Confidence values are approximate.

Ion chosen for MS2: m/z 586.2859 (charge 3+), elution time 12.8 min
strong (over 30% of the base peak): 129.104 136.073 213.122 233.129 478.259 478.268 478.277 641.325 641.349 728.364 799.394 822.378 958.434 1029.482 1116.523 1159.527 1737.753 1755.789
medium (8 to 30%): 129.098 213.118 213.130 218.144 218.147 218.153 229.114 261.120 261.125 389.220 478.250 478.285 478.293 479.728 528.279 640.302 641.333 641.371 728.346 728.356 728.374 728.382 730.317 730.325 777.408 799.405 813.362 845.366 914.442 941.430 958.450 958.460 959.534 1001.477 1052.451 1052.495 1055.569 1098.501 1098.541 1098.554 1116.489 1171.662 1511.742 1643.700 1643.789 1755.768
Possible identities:
* IDNKGIDSDASYPYKA (confidence 0.99)
Mods: none | Molecular formula: C77H117N19O28 | Calculated mass: 1755.8315 Da | Precursor mass error: +2.5 ppm | Cleavages seen: 11 of 15 | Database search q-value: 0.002 | Protein's organism: Homo sapiens | Measured neutral mass: 1755.836 Da
Marked peaks:
| m/z | ion |
|---|---|
| 218.15 | y2 |
| 478.27 | y4 |
| 641.33 | y5 |
| 728.36 | y6 |
| 799.39 | y7 |
| 914.44 | y8 |
| 1001.48 | y9 |
| 1116.49 | y10 |
| 1643.79 | y15 |
| 822.38 | y15++ |
| 229.11 | b2 |
| 528.28 | b5 |
| 641.37 | b6 |
| 958.45 | b9 |
| 479.73 | b9++ |
| 1029.48 | b10 |
| 1116.52 | b11 |
| 640.30 | b12++ |
| 1511.74 | y14-NH3 |
| 813.36 | y15-H2O++ |
| 941.43 | b9-NH3 |
| 1098.50 | b11-H2O |
| 389.22 | int PYK |
| 136.07 | imm Y |

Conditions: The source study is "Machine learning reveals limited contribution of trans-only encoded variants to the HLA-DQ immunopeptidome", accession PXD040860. In terms of species, the sample is from Homo sapiens. HLA-DQ-bound peptides were purified with an HLA-DQ-specific antibody from 16 HLA-homozygous B lymphoblastoid cell lines covering 14 frequent HLA-DQ molecules. The data were used to train and evaluate a peptide presentation predictor and to test whether trans-only HLA-DQ alpha/beta variants contribute to the HLA-DQ immunopeptidome. Each cell line's eluate was fractionated by reversed-phase HPLC, and each fraction was run separately. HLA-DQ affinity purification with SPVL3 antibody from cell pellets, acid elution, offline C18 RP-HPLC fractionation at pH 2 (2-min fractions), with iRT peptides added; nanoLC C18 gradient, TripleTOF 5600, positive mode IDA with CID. Measurement was carried out with no protease digestion. Acquisition was done on TripleTOF 5600.